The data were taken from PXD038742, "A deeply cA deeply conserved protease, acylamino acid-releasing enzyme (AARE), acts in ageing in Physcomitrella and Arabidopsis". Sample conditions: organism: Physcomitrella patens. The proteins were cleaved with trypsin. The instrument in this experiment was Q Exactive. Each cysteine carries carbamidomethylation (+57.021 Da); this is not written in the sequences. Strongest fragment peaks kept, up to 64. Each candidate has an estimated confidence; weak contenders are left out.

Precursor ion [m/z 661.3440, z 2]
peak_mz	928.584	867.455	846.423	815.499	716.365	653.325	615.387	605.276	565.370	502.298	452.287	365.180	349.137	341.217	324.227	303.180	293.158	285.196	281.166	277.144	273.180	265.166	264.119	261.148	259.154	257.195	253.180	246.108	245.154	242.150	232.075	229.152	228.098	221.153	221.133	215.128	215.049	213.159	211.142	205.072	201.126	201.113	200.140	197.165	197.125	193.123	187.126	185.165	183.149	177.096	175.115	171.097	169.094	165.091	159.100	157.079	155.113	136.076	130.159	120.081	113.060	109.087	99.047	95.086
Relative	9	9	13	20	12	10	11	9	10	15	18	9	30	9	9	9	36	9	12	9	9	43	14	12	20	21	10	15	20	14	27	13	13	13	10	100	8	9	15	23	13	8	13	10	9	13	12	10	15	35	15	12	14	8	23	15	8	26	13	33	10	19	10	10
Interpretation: ACYPILQLVSSA
Certainty: 70%
Next best: none
Peaks accounted for:
m/z 264.119: y(3)
m/z 232.075: b(2)
m/z 605.276: b(5)
m/z 846.423: b(7)
m/z 246.108: y(3)-H2O
m/z 136.076: immonium Y